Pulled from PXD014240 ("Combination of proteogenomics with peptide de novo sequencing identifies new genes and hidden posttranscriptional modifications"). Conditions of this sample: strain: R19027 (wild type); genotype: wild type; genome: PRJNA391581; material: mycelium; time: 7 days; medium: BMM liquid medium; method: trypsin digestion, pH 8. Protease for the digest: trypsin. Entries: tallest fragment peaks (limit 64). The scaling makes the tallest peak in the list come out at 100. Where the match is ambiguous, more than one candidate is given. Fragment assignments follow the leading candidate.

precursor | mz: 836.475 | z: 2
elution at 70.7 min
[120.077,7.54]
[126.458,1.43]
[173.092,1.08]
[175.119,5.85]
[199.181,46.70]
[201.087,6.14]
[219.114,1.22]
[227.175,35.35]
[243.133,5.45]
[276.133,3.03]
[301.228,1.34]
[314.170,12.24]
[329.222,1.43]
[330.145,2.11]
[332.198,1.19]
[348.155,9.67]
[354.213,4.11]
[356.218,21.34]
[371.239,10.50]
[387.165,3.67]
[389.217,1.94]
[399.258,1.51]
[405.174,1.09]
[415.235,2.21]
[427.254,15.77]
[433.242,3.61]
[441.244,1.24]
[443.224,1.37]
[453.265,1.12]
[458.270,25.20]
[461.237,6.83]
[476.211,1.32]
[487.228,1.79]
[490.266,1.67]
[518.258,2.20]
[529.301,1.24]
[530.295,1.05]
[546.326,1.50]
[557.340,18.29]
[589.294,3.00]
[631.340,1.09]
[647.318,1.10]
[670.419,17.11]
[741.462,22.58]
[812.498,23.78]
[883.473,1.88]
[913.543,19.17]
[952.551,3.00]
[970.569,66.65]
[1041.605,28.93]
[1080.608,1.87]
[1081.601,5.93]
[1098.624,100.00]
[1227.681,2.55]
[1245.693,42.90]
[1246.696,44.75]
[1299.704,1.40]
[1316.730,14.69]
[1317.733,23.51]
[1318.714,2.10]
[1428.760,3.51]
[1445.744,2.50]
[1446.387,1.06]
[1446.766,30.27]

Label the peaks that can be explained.
173.09 int. TA, 175.12 y1, 199.18 a2, 201.09 int. EA, 219.11 int. AF, 227.18 b2, 243.13 int. IE, 276.13 int. AFG, 314.17 int. IEA, 330.15 int. EAF-H2O, 348.16 int. EAF, 354.21 y3-NH3, 356.22 b3, 371.24 y3, 399.26 a4, 405.17 int. EAFG, 427.25 b4, 441.24 y4-NH3, 458.27 y4, 461.24 int. IEAF, 557.34 y5, 631.34 b6, 670.42 y6, 741.46 y7, 812.50 y8, 913.54 y9, 952.55 y10-H2O, 970.57 y10, 1041.61 y11, 1080.61 y12-H2O, 1081.60 y12-NH3, 1098.62 y12, 1227.68 y13-H2O, 1245.69 y13, 1246.70 y13 iso1, 1299.70 y14-NH3, 1316.73 y14, 1317.73 y14 iso1

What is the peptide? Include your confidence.
LIEAFGAGTAAIVSPVR [very strong]

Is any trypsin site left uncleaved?
There are none.